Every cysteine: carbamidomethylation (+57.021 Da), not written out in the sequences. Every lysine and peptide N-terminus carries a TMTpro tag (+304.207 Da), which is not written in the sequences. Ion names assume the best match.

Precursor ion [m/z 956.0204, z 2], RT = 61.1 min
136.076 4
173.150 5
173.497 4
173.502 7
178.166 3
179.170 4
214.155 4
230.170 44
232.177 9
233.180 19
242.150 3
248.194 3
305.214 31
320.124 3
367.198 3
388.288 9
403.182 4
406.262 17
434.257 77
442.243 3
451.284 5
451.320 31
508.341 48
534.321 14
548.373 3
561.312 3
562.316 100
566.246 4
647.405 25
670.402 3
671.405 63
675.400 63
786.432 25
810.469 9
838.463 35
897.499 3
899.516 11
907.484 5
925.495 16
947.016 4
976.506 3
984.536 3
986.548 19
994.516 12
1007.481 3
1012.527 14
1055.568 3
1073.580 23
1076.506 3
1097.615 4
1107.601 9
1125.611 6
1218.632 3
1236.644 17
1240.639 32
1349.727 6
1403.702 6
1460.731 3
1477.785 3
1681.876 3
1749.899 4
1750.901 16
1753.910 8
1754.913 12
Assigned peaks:
m/z 451.320: y1
m/z 508.341: y2
m/z 671.405: y3
m/z 786.432: y4
m/z 899.516: y5
m/z 986.548: y6
m/z 1073.580: y7
m/z 1236.644: y8
m/z 1349.727: y9
m/z 1477.785: y10
m/z 434.257: b1
m/z 562.316: b2
m/z 675.400: b3
m/z 838.463: b4
m/z 925.495: b5
m/z 1012.527: b6
m/z 1125.611: b7
m/z 1240.639: b8
m/z 1403.702: b9
m/z 1460.731: b10
m/z 1055.568: y7-H2O
m/z 1218.632: y8-H2O
m/z 907.484: b5-H2O
m/z 994.516: b6-H2O
m/z 1107.601: b7-H2O
m/z 406.262: a1
m/z 534.321: a2
m/z 647.405: a3
m/z 810.469: a4
m/z 897.499: a5
m/z 984.536: a6
m/z 1097.615: a7
m/z 947.016: prec-H2O 2+
m/z 214.155: int QI-CO
m/z 242.150: int QI
m/z 403.182: int SSLD
m/z 136.076: imm. Y
m/z 305.214: cleaved tag
Leading candidate: EQIYSSLDYGK 99%
Modified residues: only the fixed ones; Molecular formula: C74[13C]14H137N15[15N]4O27; Monoisotopic mass: 1910.0282 Da; Precursor mass error: -1.0 ppm; Explained intensity: 80%; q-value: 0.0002

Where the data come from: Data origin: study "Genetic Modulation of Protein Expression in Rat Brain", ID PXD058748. The sample was taken from Rattus norvegicus. Experimental condition: material: whole brain. The proteins underwent trypsin digestion. Which instrument and fragmentation? Orbitrap Fusion and HCD.